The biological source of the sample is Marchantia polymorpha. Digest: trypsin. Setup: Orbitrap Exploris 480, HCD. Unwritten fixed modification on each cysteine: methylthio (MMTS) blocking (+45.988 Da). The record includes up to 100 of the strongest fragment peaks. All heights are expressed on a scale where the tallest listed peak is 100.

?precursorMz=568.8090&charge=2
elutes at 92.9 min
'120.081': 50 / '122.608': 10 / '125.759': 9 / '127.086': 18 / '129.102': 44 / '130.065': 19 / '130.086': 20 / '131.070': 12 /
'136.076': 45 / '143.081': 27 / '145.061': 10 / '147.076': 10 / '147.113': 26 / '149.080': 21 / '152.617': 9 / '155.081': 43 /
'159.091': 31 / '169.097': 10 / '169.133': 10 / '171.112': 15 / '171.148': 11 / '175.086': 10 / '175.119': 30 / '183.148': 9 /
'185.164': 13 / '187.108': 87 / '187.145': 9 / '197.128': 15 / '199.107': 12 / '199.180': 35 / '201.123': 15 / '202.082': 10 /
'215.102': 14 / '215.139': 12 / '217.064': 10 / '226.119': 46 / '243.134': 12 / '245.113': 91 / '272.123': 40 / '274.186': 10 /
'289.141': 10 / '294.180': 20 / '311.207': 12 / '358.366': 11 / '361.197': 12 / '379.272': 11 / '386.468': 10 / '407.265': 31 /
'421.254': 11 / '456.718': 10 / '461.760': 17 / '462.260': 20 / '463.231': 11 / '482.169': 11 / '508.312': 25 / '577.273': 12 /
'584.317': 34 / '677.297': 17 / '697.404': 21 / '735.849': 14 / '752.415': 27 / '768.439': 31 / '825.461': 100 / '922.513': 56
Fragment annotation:
- 175.119: y1 +R
- 274.186: y2 +V
- 421.254: y3 +F
- 584.317: y4 +Y
- 697.404: y5 +I
- 768.439: y6 +A
- 825.461: y7 +G
- 922.513: y8 +P
- 461.760: y8²⁺
- 215.102: b2 +DV
- 187.108: a2
- 226.119: PGA internal
- 120.081: immonium F
- 136.076: immonium Y
Ranked matches:
- DVPGAIYFVR (99%)
Modified residues: none | Formula: C54H81N13O14 | Precursor mass error: +0.7 ppm | Intensity explained: 38% | Backbone bonds with an ion: 8 of 9 | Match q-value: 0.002 | Measured neutral mass: 1135.603 Da